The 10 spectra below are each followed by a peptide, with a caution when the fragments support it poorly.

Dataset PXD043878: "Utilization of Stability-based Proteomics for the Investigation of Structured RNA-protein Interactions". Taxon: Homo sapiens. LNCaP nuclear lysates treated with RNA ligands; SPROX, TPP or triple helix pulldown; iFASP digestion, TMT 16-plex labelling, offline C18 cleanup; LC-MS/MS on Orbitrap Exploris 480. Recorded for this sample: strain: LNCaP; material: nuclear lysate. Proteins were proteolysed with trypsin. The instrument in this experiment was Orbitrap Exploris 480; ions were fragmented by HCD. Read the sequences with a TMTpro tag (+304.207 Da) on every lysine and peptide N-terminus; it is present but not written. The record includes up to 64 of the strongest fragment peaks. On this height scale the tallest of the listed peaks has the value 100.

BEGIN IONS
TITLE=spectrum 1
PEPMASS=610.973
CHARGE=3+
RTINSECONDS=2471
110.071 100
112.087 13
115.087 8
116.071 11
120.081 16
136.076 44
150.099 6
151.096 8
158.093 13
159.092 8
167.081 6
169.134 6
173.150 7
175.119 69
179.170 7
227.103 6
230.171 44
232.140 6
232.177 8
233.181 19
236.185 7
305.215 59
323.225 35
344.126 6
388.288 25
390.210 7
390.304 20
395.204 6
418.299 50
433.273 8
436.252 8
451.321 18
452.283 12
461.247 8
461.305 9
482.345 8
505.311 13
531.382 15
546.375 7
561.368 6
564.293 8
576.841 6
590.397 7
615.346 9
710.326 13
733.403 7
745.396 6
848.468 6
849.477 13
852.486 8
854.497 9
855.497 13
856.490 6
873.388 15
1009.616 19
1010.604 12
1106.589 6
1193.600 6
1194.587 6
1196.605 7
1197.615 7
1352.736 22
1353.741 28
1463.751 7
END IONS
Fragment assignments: 175.119 = y1, 390.210 = y4, 461.247 = y5, 452.283 = b1, 615.346 = b2, 158.093 = y1-NH3, 112.087 = imm. R-NH3, 120.081 = imm. F, 136.076 = imm. Y, 305.215 = intact tag
Best hit: FYEQMNGPVAGASR - 0.90
Calculated monoisotopic mass: 1829.9055 Da
Share of listed intensity explained: 26%
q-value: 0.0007
Protein: Elongation factor 1-delta (EEF1D, P29692)

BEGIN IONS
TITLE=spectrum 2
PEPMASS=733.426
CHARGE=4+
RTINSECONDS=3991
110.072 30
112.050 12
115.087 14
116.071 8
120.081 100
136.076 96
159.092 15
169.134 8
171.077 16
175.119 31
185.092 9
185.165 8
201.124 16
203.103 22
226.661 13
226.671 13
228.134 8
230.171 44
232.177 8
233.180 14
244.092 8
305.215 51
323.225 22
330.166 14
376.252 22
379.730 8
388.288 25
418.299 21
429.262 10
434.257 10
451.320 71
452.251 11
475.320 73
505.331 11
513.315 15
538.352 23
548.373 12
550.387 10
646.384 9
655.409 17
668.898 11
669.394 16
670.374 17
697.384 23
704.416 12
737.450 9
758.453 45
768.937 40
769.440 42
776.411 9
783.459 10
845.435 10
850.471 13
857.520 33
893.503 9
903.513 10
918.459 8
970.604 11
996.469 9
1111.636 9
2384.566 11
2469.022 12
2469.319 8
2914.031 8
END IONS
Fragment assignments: 451.320 = y1, 655.409 = y3, 737.450 = y8++, 376.252 = b1, 475.320 = b2, 758.453 = b4, 857.520 = b5, 970.604 = b6, 330.166 = int. TVE, 120.081 = imm. F, 159.092 = imm. W, 305.215 = intact tag
Best hit: AVPWVILSDGDGTVEKGFK - 0.90
Calculated monoisotopic mass: 2929.6735 Da
Share of listed intensity explained: 35%
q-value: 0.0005
Protein: Soluble calcium-activated nucleotidase 1 (CANT1, Q8WVQ1)

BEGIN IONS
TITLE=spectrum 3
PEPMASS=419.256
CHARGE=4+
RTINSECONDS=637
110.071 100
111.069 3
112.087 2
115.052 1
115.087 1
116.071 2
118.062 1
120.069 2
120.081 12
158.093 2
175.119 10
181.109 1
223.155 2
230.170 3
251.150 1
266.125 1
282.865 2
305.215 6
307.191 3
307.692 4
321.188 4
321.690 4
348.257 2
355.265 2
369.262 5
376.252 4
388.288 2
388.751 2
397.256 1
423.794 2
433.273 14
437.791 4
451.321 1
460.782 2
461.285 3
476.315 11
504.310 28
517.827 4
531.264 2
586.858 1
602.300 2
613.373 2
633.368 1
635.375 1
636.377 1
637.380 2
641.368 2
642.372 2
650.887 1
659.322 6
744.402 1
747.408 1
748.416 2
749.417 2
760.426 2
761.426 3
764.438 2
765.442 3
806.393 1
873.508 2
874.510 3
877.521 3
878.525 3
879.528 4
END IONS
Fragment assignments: 175.119 = y1, 460.782 = y6++, 376.252 = b1, 433.273 = b2, 504.310 = b3, 641.368 = b4, 321.188 = b4++, 158.093 = y1-NH3, 348.257 = a1, 476.315 = a3, 613.373 = a4, 223.155 = int. HL-CO, 251.150 = int. HL, 266.125 = int. GAH, 110.071 = imm. H, 112.087 = imm. R-NH3, 305.215 = intact tag
Best hit: AGAHLQGGAKR - 0.99
Calculated monoisotopic mass: 1672.9982 Da
Share of listed intensity explained: 62%
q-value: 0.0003
Protein: Glyceraldehyde-3-phosphate dehydrogenase (GAPDH, P04406)

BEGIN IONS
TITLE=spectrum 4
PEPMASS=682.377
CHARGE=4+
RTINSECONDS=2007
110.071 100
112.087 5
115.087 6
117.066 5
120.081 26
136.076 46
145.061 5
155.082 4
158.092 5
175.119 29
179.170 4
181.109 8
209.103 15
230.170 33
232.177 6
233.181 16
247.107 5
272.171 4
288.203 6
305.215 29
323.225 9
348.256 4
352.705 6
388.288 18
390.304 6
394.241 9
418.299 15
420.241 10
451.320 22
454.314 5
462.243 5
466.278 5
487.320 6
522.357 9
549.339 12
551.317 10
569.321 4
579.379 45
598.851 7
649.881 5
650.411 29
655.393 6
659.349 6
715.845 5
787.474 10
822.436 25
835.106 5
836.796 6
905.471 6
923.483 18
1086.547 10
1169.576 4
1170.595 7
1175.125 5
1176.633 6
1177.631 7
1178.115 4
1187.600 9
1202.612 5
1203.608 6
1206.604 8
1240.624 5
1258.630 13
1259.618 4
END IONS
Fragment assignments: 175.119 = y1, 598.851 = b5++, 655.393 = b6++, 158.092 = y1-NH3, 112.087 = imm. R-NH3, 136.076 = imm. Y, 305.215 = intact tag
Best hit: KMAQELYM[Oxidation]EQKNER - 0.60

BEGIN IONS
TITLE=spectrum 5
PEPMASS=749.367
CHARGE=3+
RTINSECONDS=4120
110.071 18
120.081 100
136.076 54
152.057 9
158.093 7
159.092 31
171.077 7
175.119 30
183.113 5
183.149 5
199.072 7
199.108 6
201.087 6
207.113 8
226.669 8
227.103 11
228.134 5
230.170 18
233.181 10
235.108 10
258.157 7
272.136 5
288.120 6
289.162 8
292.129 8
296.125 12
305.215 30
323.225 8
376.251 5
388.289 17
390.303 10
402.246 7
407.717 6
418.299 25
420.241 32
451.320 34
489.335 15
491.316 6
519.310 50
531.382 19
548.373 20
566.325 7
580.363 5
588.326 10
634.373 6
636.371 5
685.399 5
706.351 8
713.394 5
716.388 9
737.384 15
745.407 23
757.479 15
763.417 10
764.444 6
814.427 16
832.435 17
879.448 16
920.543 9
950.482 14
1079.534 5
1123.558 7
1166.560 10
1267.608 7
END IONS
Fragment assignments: 175.119 = y1, 289.162 = y2, 402.246 = y3, 588.326 = y4, 716.388 = y5, 879.448 = y6, 950.482 = y7, 1079.534 = y8, 1166.560 = y9, 1267.608 = y10, 420.241 = b1, 519.310 = b2, 745.407 = b4, 832.435 = b5, 158.093 = y1-NH3, 272.136 = y2-NH3, 814.427 = b5-H2O, 491.316 = a2, 1123.558 = p++, 199.108 = int. PE-CO, 201.087 = int. EA, 207.113 = int. SF-CO, 227.103 = int. PE, 228.134 = int. LN, 235.108 = int. SF, 288.120 = int. SEA, 292.129 = int. YQ, 120.081 = imm. F, 136.076 = imm. Y, 159.092 = imm. W, 305.215 = intact tag
Best hit: DVPESFTSEAYQWLNR - 0.99
Calculated monoisotopic mass: 2245.0976 Da
Share of listed intensity explained: 60%
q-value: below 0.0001
Protein: WD repeat-containing protein 75 (WDR75, Q8IWA0)

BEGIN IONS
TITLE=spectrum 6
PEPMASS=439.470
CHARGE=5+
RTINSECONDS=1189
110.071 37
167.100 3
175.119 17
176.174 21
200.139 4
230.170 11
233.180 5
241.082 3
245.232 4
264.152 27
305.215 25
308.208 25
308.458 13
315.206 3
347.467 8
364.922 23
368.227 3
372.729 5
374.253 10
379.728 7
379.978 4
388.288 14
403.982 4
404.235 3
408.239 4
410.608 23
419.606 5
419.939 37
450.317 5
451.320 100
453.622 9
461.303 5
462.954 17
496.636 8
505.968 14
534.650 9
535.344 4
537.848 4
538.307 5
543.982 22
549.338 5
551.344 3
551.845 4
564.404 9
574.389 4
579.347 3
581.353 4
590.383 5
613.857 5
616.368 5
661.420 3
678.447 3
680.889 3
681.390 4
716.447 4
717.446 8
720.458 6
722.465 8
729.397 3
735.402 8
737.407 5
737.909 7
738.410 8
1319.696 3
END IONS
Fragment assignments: 451.320 = y1, 564.404 = y2, 678.447 = y3, 374.253 = b4+++, 419.939 = b5+++, 462.954 = b6+++, 505.968 = b7+++, 543.982 = b8+++, 661.420 = y3-NH3, 110.071 = imm. H, 305.215 = intact tag
Best hit: RLNKHEENLK - 0.98
Calculated monoisotopic mass: 2192.3211 Da
Share of listed intensity explained: 41%
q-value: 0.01
Protein: Large ribosomal subunit protein uL29 (RPL35, P42766)

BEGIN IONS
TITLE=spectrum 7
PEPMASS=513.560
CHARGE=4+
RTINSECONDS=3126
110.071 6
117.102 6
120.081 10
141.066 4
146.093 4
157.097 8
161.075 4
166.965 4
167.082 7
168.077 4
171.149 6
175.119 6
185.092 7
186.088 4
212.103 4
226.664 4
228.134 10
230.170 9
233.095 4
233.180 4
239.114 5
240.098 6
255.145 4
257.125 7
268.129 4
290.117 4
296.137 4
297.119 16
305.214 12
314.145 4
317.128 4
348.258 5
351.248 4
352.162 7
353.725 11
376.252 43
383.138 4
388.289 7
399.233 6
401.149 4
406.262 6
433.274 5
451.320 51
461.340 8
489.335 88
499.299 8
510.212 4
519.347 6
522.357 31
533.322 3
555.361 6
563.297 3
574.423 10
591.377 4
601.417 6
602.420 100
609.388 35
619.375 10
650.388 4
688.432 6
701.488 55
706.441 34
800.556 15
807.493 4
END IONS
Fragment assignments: 451.320 = y1, 522.357 = y2, 609.388 = y3, 706.441 = y4, 353.725 = y4++, 807.493 = y5, 376.252 = b1, 489.335 = b2, 602.420 = b3, 701.488 = b4, 800.556 = b5, 591.377 = y3-H2O, 688.432 = y4-H2O, 348.258 = a1, 461.340 = a2, 574.423 = a3, 157.097 = int. PS-CO, 167.082 = int. PS-H2O, 185.092 = int. PS, 186.088 = int. QG, 228.134 = int. VQ, 233.095 = int. MT, 257.125 = int. QQ, 290.117 = int. GMT, 314.145 = int. QQG, 317.128 = int. QGM, 305.214 = intact tag
Best hit: ALIVVQQGMTPSAK - 0.99
Calculated monoisotopic mass: 2050.2106 Da
Share of listed intensity explained: 74%
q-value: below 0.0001
Protein: DNA-directed RNA polymerases I, II, and III subunit RPABC1 (POLR2E, P19388)

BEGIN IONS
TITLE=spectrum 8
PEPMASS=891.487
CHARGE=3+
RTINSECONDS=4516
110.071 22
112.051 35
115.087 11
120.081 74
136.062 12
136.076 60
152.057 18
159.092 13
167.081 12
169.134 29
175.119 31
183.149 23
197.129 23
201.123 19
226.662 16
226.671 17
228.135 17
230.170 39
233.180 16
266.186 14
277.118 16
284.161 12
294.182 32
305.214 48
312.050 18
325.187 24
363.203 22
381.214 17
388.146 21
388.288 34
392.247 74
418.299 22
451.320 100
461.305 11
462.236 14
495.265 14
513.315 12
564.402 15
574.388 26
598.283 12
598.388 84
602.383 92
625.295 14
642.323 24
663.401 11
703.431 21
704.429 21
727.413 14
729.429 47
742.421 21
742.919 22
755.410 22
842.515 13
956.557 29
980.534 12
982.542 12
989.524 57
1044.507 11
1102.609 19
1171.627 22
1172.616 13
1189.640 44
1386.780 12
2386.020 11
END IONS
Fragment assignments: 451.320 = y1, 598.388 = y2, 729.429 = y3, 842.515 = y4, 956.557 = y5, 1386.780 = y9, 742.421 = y10++, 392.247 = b1, 602.383 = b3, 703.431 = b4, 989.524 = b7, 1102.609 = b8, 1189.640 = b9, 1171.627 = b9-H2O, 1172.616 = b9-NH3, 461.305 = a2, 574.388 = a3, 169.134 = int. PV-CO, 197.129 = int. PV, 201.123 = int. LS, 228.135 = int. NL, 284.161 = int. PVS, 294.182 = int. PPV, 381.214 = int. SPPV, 388.146 = int. TGND, 462.236 = int. SFNL, 598.283 = int. PITGND, 642.323 = int. PPVSFN, 120.081 = imm. F, 305.214 = intact tag, 742.919 = y10++ M+1
Best hit: SPITGNDLSPPVSFNLMFK - 0.99
Calculated monoisotopic mass: 2671.4541 Da
Share of listed intensity explained: 62%
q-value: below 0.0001
Protein: Glycine--tRNA ligase (GARS1, P41250)

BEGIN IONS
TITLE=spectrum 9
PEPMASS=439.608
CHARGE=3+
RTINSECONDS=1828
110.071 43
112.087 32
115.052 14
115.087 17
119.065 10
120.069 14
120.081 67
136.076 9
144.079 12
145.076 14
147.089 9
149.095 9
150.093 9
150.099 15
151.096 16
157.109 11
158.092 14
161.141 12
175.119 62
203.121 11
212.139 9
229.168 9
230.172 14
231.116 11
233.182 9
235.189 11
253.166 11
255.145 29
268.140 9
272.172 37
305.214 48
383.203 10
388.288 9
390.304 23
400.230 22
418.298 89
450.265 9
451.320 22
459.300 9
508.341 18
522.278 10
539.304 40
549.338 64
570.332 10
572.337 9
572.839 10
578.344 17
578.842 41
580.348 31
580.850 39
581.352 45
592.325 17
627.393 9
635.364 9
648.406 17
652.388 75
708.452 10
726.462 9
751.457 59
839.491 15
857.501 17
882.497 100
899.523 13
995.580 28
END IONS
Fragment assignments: 175.119 = y1, 272.172 = y2, 400.230 = y3, 899.523 = y7, 450.265 = y7++, 418.298 = b1, 549.338 = b2, 648.406 = b3, 459.300 = b5++, 157.109 = y1-H2O, 158.092 = y1-NH3, 255.145 = y2-NH3, 383.203 = y3-NH3, 539.304 = y4-NH3, 652.388 = y5-NH3, 751.457 = y6-NH3, 882.497 = y7-NH3, 390.304 = a1, 203.121 = int. MV-CO, 231.116 = int. MV, 112.087 = imm. R-NH3, 305.214 = intact tag
Best hit: LMVLRQPR - 0.99
Calculated monoisotopic mass: 1315.8083 Da
Share of listed intensity explained: 52%
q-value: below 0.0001
Protein: Cold shock domain-containing protein E1 (CSDE1, O75534)

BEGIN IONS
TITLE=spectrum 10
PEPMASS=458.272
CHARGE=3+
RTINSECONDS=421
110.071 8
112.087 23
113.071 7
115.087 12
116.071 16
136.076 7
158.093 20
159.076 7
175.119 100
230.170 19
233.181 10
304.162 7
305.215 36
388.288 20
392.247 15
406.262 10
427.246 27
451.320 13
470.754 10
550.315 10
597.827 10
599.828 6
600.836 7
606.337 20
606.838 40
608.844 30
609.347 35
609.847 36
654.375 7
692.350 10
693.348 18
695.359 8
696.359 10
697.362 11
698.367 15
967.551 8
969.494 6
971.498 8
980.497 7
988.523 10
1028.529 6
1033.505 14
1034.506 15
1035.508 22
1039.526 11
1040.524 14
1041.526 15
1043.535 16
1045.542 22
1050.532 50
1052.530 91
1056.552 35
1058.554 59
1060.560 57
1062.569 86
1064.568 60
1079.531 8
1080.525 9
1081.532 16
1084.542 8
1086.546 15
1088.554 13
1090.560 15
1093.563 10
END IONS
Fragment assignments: 175.119 = y1, 304.162 = y2, 967.551 = y6, 406.262 = b1, 550.315 = b3, 158.093 = y1-NH3, 112.087 = imm. R-NH3, 305.215 = intact tag
Best hit: TSGSKER - 0.90
Calculated monoisotopic mass: 1371.7967 Da
Share of listed intensity explained: 16%
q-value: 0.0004
Protein: Scaffold attachment factor B1 (SAFB, Q15424)